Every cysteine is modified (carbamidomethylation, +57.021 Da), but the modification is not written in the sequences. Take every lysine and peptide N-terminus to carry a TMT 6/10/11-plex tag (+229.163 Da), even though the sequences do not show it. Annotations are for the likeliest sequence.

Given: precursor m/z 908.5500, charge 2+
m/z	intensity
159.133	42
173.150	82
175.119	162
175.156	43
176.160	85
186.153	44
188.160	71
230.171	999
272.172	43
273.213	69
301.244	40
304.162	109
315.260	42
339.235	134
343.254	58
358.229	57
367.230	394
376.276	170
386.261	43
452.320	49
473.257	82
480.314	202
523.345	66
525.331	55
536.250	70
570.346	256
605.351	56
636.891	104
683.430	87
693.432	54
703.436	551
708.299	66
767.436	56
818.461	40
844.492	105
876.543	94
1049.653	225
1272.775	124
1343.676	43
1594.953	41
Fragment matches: {"230.171": "cleaved tag", "703.436": "y4-64", "367.230": "b1", "570.346": "PKD internal", "1049.653": "b5", "480.314": "b2", "376.276": "y1", "339.235": "a1", "1272.775": "y7-64", "876.543": "p-64^2", "683.430": "LPKD internal", "523.345": "y2", "767.436": "y4", "525.331": "b5^2", "452.320": "a2", "818.461": "y5-64"}
Best candidate: HLPKDPM[Oxidation]FK, probable, 90%
Mods: oxidation on M7
Calculated mass: 1815.0685 Da
Backbone bonds with an ion: 5 of 8
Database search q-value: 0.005
Measured neutral mass: 1815.085 Da
Stretches of unproven order: P3-D5, P6-M7

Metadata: The origin of the sample is Mus musculus. Sample details: material: skeletal muscle. Protease used: trypsin. For these measurements the instrument was Q Exactive HF.